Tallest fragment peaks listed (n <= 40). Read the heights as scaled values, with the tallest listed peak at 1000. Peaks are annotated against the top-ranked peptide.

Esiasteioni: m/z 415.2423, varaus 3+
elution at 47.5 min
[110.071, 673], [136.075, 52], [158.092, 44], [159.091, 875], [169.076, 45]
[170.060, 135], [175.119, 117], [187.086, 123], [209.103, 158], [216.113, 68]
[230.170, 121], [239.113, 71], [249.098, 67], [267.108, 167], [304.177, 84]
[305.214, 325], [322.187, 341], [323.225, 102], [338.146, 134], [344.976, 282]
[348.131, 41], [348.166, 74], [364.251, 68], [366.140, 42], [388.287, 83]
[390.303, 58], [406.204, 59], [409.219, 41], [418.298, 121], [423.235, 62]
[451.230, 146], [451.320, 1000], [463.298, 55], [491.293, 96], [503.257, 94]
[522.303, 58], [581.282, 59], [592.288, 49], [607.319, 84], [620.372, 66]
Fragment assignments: 110.07 = imm H, 159.09 = imm W, 209.10 = internal-AH, 239.11 = internal-HE-CO, 249.10 = internal-HE-H2O, 267.11 = internal-HE, 304.18 = b3-H2O, 305.21 = tag ion, 322.19 = b3, 338.15 = internal-AHE, 423.24 = a4, 451.23 = b4, 451.32 = y1, 607.32 = b6, 620.37 = y2-NH3
Peptide matches:
1. LAHEVGWK[TMTpro] (prob. 95%)
Mods: a TMTpro tag on K8; Formula: C52[13C]7H91N13[15N]2O14; Calculated mass: 1242.7045 Da; Mass error: +0.4 ppm; Explained intensity: 67%; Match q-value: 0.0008

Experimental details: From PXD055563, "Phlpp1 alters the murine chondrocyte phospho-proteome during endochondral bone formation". This sample is of Mus musculus origin. Protease: trypsin. MS instrument: Orbitrap Fusion Lumos.